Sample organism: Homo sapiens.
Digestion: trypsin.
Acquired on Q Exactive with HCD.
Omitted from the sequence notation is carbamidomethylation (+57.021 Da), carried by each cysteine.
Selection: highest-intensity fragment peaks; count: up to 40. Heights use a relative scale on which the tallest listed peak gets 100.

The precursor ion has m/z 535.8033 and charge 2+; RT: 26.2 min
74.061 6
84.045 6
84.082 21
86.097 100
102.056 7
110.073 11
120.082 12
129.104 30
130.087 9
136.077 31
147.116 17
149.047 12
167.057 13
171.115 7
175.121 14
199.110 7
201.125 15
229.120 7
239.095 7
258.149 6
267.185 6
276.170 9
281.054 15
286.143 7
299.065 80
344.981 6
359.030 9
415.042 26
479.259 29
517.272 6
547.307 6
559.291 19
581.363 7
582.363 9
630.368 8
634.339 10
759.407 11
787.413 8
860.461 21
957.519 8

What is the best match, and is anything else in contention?
1. IPTELDQVR, probability 0.99

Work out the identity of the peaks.
74.061 -> immonium T, 84.045 -> immonium E-H2O, 86.097 -> immonium L/I, 102.056 -> immonium E, 175.121 -> y1, 479.259 -> y8 2+, 517.272 -> y4, 630.368 -> y5, 759.407 -> y6, 860.461 -> y7, 957.519 -> y8

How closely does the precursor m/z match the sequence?
The theoretical value, m/z 535.7957, yields a relative error of +14.3 ppm.